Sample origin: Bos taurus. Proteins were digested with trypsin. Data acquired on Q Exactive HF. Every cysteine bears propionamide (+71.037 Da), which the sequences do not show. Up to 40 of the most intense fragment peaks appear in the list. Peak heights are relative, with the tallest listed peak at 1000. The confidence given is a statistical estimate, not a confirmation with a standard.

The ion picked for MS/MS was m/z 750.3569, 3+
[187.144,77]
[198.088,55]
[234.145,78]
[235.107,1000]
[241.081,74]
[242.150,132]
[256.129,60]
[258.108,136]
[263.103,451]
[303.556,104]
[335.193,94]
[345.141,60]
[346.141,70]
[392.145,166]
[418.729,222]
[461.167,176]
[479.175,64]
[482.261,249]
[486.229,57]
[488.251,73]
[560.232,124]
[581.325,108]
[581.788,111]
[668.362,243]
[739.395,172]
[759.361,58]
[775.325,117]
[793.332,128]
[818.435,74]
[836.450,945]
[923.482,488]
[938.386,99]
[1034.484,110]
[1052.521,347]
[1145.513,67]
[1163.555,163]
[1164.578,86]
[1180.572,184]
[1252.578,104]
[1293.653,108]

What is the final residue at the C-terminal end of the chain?
The residue is lysine (K).

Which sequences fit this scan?
DFESVNTYLQESPASVFTSK
Estimated probability: 99%
Not ruled out: nothing close

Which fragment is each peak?
ion	m/z
y2 +SK	234.145
y3 +T	335.193
y4 +F	482.261
y5 +V	581.325
y6 +S	668.362
y7 +A	739.395
y8 +P	836.450
y8^2	418.729
y9 +S	923.482
y10 +E	1052.521
y11 +Q	1180.572
y12 +L	1293.653
b2 +DF	263.103
b3 +E	392.145
b4 +S	479.175
b7 +VNT	793.332
y8-H2O	818.435
y11-NH3	1163.555
y11-H2O^2	581.788
b4-H2O	461.167
b5-H2O	560.232
b7-H2O	775.325
b8-H2O	938.386
a2	235.107
LQ internal	242.150
SPA internal	256.129
QE internal	258.108
QES internal	345.141

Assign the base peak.
m/z 235.107 is labelled a2, which refers to the first 2 residues (DF), charge 1+, minus CO.

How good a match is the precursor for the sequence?
The calculated m/z comes out at 750.3585, for an error of -2.1 ppm.

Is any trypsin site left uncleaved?
None.

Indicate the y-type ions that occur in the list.
y2, y3, y4, y5, y6, y7, y8, y9, y10, y11 and y12.